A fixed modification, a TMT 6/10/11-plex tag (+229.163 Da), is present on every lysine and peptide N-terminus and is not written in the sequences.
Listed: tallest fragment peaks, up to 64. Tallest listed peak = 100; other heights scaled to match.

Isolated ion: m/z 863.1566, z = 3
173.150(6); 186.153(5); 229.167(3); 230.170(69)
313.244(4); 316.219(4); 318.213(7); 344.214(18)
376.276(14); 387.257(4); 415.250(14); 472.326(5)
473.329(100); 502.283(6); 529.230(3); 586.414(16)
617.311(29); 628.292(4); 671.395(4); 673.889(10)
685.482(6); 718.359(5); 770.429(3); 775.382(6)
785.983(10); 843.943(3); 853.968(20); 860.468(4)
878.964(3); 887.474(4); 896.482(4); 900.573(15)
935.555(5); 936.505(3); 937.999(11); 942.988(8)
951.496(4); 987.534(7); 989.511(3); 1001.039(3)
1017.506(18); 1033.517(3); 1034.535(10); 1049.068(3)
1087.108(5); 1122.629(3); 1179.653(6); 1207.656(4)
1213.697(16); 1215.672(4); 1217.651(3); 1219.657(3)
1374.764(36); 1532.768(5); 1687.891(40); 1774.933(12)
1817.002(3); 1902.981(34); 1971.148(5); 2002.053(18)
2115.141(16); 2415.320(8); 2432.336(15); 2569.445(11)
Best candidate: NASDTGLEKPTDSQVLPK
Estimated probability: 0.99
Modified residues: only the fixed ones | Chemical formula: C104[13C]12H194N25[15N]3O37 | Mass error: +0.2 ppm | Explained intensity: 75% | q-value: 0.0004 | Protein: Nucleolar protein interacting with the FHA domain of MKI67 (NIFK, A0A8P0N7I1)
Ions assigned:
y1: 376.28
y2: 473.33
y3: 586.41
y4: 685.48
y6: 900.57
y9: 1213.70
y10^2: 785.98
y13^2: 935.56
y14: 1971.15
y16^2: 1087.11
y17^2: 1122.63
b1: 344.21
b2: 415.25
b3: 502.28
b4: 617.31
b5: 718.36
b6: 775.38
b8: 1017.51
b9: 1374.76
b12: 1687.89
b13: 1774.93
b14: 1902.98
b15: 2002.05
b16: 2115.14
b13-H2O^2: 878.96
b14-H2O^2: 942.99
b16-H2O^2: 1049.07
a1: 316.22
a2: 387.26
a8: 989.51
internal PTDSQV: 628.29
internal KPTD: 671.40
intact tag: 230.17

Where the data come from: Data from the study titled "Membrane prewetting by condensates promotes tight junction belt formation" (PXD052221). The sample derives from Canis lupus familiaris. Conditions of this sample: strain: MDCK-II. enzyme=trypsin. Source instrument: Orbitrap Fusion Lumos.